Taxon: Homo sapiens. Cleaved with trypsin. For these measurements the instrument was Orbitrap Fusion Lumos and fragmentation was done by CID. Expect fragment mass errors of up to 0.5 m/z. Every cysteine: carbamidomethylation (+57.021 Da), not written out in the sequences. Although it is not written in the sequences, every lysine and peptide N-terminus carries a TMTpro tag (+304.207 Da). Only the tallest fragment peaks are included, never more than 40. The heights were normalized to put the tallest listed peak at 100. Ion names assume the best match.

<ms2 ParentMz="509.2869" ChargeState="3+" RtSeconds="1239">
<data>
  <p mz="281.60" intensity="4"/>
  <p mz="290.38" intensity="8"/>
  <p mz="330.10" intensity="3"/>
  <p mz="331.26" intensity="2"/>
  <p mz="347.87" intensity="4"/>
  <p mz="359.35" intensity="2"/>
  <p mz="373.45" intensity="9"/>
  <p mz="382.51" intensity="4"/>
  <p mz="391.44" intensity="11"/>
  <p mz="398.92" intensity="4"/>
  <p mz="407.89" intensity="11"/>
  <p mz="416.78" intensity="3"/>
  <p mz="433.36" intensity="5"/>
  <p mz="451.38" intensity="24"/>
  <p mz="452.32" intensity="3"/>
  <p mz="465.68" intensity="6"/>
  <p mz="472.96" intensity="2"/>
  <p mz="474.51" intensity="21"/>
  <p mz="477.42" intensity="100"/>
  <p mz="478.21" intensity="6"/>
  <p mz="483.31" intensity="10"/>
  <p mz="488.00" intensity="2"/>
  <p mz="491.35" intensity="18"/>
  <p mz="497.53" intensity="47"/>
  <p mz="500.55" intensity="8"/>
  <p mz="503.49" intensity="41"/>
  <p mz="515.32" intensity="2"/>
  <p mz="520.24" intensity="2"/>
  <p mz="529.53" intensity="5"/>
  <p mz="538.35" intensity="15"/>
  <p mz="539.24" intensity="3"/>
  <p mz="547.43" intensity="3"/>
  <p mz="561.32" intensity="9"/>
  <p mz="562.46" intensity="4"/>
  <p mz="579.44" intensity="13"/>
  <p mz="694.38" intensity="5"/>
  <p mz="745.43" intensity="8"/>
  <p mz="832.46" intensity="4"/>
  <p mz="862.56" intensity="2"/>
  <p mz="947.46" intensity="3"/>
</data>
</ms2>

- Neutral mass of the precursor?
  It comes to 1524.839 Da, via (m/z − 1.00728) × 3.

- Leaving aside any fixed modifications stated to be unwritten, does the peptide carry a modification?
  No modification to report.

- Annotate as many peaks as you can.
  y1 = 451.38, y2 = 579.44, y2++ = 290.38, y3 = 694.38, y3++ = 347.87, y4++ = 391.44, y6++ = 483.31, y8++ = 547.43, b3 = 561.32, b5 = 745.43, b5++ = 373.45, b6 = 832.46, b6++ = 416.78, b7 = 947.46, b6-H2O++ = 407.89, b7++ or y6-H2O++ = 474.51, b8++ or y8-H2O++ = 538.35, precursor-H2O+++ = 503.49, y1 M+1 = 452.32

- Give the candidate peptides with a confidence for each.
  QAGPSSDQK (99%)

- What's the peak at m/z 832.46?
  m/z 832.46 = b6; the first 6 residues (QAGPSS), charge 1+.

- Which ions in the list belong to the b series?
  b3, b5, b6 and b7.

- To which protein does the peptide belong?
  Phosphatidate cytidylyltransferase, mitochondrial (TAMM41, Q96BW9), residues 37 to 45.